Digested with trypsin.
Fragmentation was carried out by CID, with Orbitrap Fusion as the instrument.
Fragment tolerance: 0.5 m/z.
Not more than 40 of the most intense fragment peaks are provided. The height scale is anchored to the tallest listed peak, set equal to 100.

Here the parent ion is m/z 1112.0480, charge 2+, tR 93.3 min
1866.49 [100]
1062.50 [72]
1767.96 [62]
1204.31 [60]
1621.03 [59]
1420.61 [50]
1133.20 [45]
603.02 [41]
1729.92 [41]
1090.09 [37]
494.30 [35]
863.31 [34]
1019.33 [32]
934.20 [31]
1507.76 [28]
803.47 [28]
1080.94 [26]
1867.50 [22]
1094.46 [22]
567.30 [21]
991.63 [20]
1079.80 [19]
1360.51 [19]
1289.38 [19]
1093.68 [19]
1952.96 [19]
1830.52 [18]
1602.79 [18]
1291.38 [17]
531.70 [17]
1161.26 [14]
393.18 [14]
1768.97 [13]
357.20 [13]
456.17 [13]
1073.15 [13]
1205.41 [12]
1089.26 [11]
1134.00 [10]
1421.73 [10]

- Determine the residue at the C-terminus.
  The residue is histidine (H).

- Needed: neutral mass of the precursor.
  2222.081 Da, the result of (m/z minus 1.00728) times 2.

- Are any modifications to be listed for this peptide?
  Yes, the peptide is modified: a TMT 6/10/11-plex tag on the N-terminus.

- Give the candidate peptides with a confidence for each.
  {"[+229.1629]-YTPSGQAGAAASESLFVSNH": "firm"}

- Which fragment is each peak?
  b9 = 1062.50; b16 = 1767.96; b11 = 1204.31; b13 = 1420.61; b10 = 1133.20; y5 = 603.02; y18 = 1729.92; y10 = 1090.09; b2 = 494.30; b6 = 863.31; y9 = 1019.33; b7 = 934.20; b14 = 1507.76; y7 = 803.47; b8 = 991.63; y14 = 1360.51; y13 = 1289.38; y19 = 1830.52; b15-18 = 1602.79; b12 = 1291.38; y11 = 1161.26; b1 = 393.18; b16 M+1 = 1768.97; y3 = 357.20; y4 = 456.17; b11 M+1 = 1205.41; b13 M+1 = 1421.73

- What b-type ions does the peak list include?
  b1, b2, b6, b7, b8, b9, b10, b11, b12, b13, b14 and b16.

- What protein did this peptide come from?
  Fructose-bisphosphate aldolase A (ALDOA, P04075), residues 343 to 362.

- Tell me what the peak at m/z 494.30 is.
  m/z 494.30 is identified as b2, representing the first 2 residues (YT), charge 1+.